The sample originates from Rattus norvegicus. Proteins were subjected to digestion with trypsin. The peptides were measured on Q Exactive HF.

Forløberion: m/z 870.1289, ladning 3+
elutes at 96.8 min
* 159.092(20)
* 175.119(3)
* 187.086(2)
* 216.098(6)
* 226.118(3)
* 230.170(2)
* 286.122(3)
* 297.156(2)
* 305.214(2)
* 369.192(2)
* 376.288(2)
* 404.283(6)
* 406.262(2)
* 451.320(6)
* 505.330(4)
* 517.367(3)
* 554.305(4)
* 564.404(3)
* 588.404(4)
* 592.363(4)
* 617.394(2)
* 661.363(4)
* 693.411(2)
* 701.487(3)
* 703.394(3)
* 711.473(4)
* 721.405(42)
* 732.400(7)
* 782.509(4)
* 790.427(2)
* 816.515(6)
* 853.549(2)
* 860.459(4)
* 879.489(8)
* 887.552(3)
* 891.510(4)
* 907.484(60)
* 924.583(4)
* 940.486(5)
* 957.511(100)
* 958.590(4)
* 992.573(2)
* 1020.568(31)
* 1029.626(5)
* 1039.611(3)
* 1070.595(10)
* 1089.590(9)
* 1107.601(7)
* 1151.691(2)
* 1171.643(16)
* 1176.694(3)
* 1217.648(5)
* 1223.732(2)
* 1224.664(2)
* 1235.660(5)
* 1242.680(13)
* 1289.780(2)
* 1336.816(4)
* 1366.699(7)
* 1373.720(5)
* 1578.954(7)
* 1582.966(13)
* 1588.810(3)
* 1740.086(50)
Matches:
  [TMTpro]-TVSEWISQMATLPQASNLATR, 99%
Modifications: a TMTpro tag on the N-terminus
Molecular formula: C107[13C]7H187N29[15N]2O36S
Calculated monoisotopic mass: 2607.3651 Da
Intensity explained: 70%
Bond coverage: 16 of 20
Order taken from the database: S16-T20
Ions assigned:
957.511 → y9
907.484 → b5
721.405 → b4
1020.568 → b6
159.092 → W immonium
1171.643 → y11
1242.680 → y12
1070.595 → y10
1089.590 → b7-H2O
879.489 → a5
1107.601 → b7
1366.699 → b9
732.400 → y7
216.098 → int. SQ
940.486 → y9-NH3
1373.720 → y13
1235.660 → b8
1217.648 → b8-H2O
505.330 → b2
592.363 → b3
860.459 → y8
661.363 → y6
175.119 → y1
226.118 → int. PQ
703.394 → b4-H2O
1588.810 → y15
305.214 → whole tag
992.573 → a6
406.262 → b1
693.411 → a4
297.156 → int. PQA
1224.664 → y12-H2O
Looks chimeric with: [TMTpro]-AVLDAAIFLAK[TMTpro] (2+, m/z 870.55): y1 451.320, b3 588.404, y4 782.509, b7 958.590, b10 1289.780